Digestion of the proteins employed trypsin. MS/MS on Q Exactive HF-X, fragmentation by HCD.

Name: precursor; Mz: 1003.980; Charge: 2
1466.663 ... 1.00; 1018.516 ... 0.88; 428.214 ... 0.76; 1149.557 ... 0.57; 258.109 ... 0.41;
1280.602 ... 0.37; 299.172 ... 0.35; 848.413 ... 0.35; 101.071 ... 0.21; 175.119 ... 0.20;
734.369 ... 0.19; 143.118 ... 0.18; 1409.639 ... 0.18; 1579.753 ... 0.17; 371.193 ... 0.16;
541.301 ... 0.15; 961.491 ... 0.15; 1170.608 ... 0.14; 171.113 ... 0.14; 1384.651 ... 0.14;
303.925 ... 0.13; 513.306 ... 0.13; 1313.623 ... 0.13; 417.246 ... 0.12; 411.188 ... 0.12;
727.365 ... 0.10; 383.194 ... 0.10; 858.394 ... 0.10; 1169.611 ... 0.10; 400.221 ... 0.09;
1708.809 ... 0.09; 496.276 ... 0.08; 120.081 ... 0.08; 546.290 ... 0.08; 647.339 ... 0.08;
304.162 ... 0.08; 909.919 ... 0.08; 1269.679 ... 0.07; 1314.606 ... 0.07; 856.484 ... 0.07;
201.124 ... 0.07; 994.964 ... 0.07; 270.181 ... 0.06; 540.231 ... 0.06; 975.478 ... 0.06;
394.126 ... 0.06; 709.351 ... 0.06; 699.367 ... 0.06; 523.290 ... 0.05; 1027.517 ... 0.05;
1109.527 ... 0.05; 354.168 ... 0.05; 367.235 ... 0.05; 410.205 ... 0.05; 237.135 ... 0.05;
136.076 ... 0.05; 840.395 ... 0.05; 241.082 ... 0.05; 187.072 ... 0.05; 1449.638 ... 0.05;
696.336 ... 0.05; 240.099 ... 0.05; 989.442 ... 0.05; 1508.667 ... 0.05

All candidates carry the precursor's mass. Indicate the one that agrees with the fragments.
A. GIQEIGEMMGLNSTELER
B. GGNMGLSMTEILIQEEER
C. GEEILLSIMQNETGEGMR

GIQEIGEMMGLNSTELER, labeled A. Compare the matched b and y ions: 23 for A, 3 for B and 3 for C.

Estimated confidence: very high
Marked peaks: 101.071 = imm(Q) | 143.118 = a2 | 171.113 = b2 | 175.119 = y1 | 187.072 = internal-GE | 240.099 = internal-QE-H2O | 258.109 = internal-QE | 299.172 = b3 | 304.162 = y2 | 371.193 = internal-IQE | 400.221 = y3-NH3 | 410.205 = b4-H2O | 411.188 = b4-NH3 | 417.246 = y3 | 428.214 = b4 | 513.306 = a5 | 523.290 = b5-H2O | 541.301 = b5 | 546.290 = y4 | 647.339 = y5 | 699.367 = a7 | 709.351 = b7-H2O | 727.365 = b7 | 734.369 = y6 | 840.395 = b8-H2O | 848.413 = y7 | 858.394 = b8 | 909.919 = y16-H2O++ | 961.491 = y8 | 975.478 = y17++ | 989.442 = b9 | 994.964 = precursor-H2O++ | 1018.516 = y9 | 1149.557 = y10 | 1280.602 = y11 | 1409.639 = y12 | 1449.638 = y13-NH3 | 1466.663 = y13 | 1579.753 = y14 | 1708.809 = y15